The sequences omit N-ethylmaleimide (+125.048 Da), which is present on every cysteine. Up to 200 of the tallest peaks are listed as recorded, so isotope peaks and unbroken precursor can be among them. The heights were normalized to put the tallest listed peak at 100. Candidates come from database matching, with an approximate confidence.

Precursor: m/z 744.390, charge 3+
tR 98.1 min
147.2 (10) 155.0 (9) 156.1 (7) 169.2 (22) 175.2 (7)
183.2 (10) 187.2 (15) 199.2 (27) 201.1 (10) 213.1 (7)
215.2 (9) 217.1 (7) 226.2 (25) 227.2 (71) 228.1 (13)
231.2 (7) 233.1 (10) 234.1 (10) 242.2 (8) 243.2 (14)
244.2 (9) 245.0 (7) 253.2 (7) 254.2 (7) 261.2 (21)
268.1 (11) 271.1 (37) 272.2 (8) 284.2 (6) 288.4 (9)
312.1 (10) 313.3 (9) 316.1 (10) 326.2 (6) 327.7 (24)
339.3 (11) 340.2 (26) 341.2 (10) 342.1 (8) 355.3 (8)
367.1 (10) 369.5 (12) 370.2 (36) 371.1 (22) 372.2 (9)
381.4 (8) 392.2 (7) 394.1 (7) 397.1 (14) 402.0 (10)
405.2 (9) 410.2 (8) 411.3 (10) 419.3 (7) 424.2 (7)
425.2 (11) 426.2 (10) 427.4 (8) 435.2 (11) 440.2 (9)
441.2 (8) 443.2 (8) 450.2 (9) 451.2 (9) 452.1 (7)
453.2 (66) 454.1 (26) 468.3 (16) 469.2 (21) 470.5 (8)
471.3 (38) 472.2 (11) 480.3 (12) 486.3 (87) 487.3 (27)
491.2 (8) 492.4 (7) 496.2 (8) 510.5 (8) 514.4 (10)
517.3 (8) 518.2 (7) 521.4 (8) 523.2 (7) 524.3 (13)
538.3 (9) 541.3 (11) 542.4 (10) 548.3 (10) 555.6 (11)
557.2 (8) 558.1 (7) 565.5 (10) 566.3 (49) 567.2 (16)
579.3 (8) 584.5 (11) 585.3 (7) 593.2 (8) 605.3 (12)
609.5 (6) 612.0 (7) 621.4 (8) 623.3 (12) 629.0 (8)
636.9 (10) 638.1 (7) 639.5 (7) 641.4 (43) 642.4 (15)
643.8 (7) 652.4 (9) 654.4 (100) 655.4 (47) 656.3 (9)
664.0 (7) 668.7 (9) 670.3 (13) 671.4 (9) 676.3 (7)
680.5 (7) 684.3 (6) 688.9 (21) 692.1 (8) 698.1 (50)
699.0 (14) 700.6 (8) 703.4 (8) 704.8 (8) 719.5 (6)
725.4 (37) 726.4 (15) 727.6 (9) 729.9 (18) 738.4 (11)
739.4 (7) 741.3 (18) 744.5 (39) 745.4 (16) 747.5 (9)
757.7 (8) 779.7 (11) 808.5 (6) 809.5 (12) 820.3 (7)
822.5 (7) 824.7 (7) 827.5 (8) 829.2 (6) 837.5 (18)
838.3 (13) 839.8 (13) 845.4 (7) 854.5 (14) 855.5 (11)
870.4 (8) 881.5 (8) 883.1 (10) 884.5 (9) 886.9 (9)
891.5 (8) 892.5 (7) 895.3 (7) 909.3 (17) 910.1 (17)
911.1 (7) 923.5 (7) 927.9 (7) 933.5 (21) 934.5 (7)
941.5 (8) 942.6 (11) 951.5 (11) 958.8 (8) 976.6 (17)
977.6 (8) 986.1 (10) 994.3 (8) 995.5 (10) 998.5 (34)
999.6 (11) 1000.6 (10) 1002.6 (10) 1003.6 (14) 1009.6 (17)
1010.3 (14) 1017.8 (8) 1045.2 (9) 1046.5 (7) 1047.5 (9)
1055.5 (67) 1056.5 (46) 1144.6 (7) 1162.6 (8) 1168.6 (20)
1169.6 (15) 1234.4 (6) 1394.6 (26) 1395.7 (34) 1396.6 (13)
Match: (+42.01)-LDVTLGPVPEIGGSEAPAPQNK (0.90)
Modifications: acetylation on the N-terminus | Formula: C98H159N25O34 | Share of listed intensity explained: 39% | Bonds covered: 16 of 21 | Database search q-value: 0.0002 | Protein: Probable rRNA-processing protein EBP2 (EBNA1BP2, Q99848) | Position in protein: 70-91 | Organism: Homo sapiens | Measured neutral mass: 2230.148 Da | Order taken from the database: L1-D2, L5-G6, P9-E10, P17-A18, P19-Q20
Assignments: 147.2 y1, 261.2 y2, 486.3 y4, 654.4 y6, 725.4 y7, 854.5 y8, 941.5 y9, 998.5 y10, 1055.5 y11, 1168.6 y12, 1394.6 y14, 698.1 y14++, 747.5 y15++, 271.1 b2, 370.2 b3, 471.3 b4, 641.4 b6, 738.4 b7, 837.5 b8, 986.1 b20++, 468.3 y4-H2O, 469.2 y4-NH3, 923.5 y9-H2O, 253.2 b2-H2O, 453.2 b4-H2O, 566.3 b5-H2O, 623.3 b6-H2O, 454.1 b4-H2O iso1, 472.2 b4 iso1, 487.3 y4 iso1, 567.2 b5-H2O iso1, 642.4 b6 iso1, 655.4 y6 iso1, 726.4 y7 iso1, 999.6 y10 iso1, 1056.5 y11 iso1, 1169.6 y12 iso1

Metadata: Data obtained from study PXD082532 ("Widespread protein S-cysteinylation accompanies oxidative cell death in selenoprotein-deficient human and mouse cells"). Species in the dataset: Homo sapiens and Mus musculus. Experimental condition: extract: in-gel tryptic digest. The digest was prepared with trypsin. Setup: Orbitrap Fusion Lumos, HCD. Fragments were measured at unit resolution, so match them within 0.5 m/z.